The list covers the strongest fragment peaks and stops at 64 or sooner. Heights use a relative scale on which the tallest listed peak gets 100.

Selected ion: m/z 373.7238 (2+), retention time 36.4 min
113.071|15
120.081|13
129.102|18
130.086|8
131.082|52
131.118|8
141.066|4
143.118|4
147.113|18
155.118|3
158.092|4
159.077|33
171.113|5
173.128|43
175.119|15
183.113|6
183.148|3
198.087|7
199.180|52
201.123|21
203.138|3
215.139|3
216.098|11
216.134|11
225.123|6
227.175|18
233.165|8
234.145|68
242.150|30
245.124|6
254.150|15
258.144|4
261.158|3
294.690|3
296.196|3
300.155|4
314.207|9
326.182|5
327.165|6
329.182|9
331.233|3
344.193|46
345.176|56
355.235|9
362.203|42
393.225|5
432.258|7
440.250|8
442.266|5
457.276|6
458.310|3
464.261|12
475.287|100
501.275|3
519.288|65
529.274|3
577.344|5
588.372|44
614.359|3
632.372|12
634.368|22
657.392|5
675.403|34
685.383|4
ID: ASLLQSK (confidence 99%)
Elemental formula: C32H59N9O11 | Calculated mass: 745.4334 Da | Bond coverage: 6 of 6 | Observed mass: 745.433 Da | Order not shown by the fragments: none
Ion assignments: 129.102 [y1-H2O], 130.086 [y1-NH3], 131.082 [a2], 141.066 [b2-H2O], 147.113 [y1], 159.077 [b2], 173.128 [int. SL-CO], 183.113 [int. SL-H2O], 198.087 [int. QS-H2O], 199.180 [int. LL-CO], 201.123 [int. SL], 216.098 [int. QS], 216.134 [y2-H2O], 227.175 [int. LL], 234.145 [y2], 242.150 [int. LQ], 254.150 [b3-H2O], 294.690 [y5^2+], 296.196 [int. SLL-H2O], 314.207 [int. SLL], 329.182 [int. LQS], 344.193 [y3-H2O], 345.176 [y3-NH3], 355.235 [int. LLQ], 362.203 [y3], 442.266 [int. SLLQ], 457.276 [y4-H2O], 475.287 [y4], 588.372 [y5], 657.392 [y6-H2O], 675.403 [y6]

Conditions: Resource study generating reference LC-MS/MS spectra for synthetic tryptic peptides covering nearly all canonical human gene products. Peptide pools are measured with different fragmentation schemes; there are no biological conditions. Conditions of this sample: run type: standard. Fragmentation technique: HCD. Source: synthetic peptides.